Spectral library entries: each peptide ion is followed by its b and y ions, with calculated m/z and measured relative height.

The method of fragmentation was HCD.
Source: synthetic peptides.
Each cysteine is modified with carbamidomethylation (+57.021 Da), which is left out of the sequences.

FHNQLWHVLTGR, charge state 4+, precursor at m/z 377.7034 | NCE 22
<pre>
mass: 175.119, ab: 2, assignment: y1
mass: 232.140, ab: 8, assignment: y2
mass: 264.122, ab: 5, assignment: b4^2
mass: 285.135, ab: 16, assignment: b2
mass: 320.664, ab: 2, assignment: b5^2
mass: 327.859, ab: 3, assignment: y8^3
mass: 333.188, ab: 22, assignment: y3
mass: 341.703, ab: 23, assignment: y6^2
mass: 399.178, ab: 8, assignment: b3
mass: 426.224, ab: 25, assignment: b10^3
mass: 434.743, ab: 100, assignment: y7^2
mass: 446.272, ab: 20, assignment: y4
mass: 454.246, ab: 5, assignment: y11^3
mass: 482.233, ab: 6, assignment: b7^2
mass: 491.285, ab: 13, assignment: y8^2
mass: 527.236, ab: 30, assignment: b4
mass: 531.767, ab: 6, assignment: b8^2
mass: 545.341, ab: 29, assignment: y5
mass: 682.399, ab: 5, assignment: y6
mass: 826.399, ab: 2, assignment: b6
</pre>

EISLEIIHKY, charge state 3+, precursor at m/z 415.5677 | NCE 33
<pre>
mass: 182.081, ab: 20, assignment: y1
mass: 243.134, ab: 44, assignment: b2
mass: 280.663, ab: 7, assignment: y4^2
mass: 310.176, ab: 51, assignment: y2
mass: 330.166, ab: 32, assignment: b3
mass: 337.205, ab: 8, assignment: y5^2
mass: 401.727, ab: 12, assignment: y6^2
mass: 443.250, ab: 8, assignment: b4
mass: 447.235, ab: 100, assignment: y3
mass: 458.269, ab: 13, assignment: y7^2
mass: 501.785, ab: 11, assignment: y8^2
mass: 558.327, ab: 13, assignment: y9^2
mass: 560.319, ab: 44, assignment: y4
mass: 673.403, ab: 38, assignment: y5
mass: 802.446, ab: 81, assignment: y6
</pre>

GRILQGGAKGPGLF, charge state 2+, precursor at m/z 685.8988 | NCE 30
<pre>
mass: 214.130, ab: 9, assignment: b2
mass: 279.170, ab: 9, assignment: y2
mass: 327.214, ab: 8, assignment: b3
mass: 433.245, ab: 46, assignment: y4
mass: 440.298, ab: 22, assignment: b4
mass: 469.780, ab: 5, assignment: b10^2
mass: 490.266, ab: 47, assignment: y5
mass: 518.307, ab: 16, assignment: b11^2
mass: 546.817, ab: 9, assignment: b12^2
mass: 568.357, ab: 29, assignment: b5
mass: 603.359, ab: 89, assignment: b13^2
mass: 618.361, ab: 17, assignment: y6
mass: 625.378, ab: 7, assignment: b6
mass: 682.399, ab: 14, assignment: b7
mass: 753.437, ab: 48, assignment: b8
mass: 803.441, ab: 15, assignment: y9
mass: 881.532, ab: 100, assignment: b9
mass: 931.500, ab: 6, assignment: y10
mass: 938.553, ab: 49, assignment: b10
mass: 1092.627, ab: 5, assignment: b12
</pre>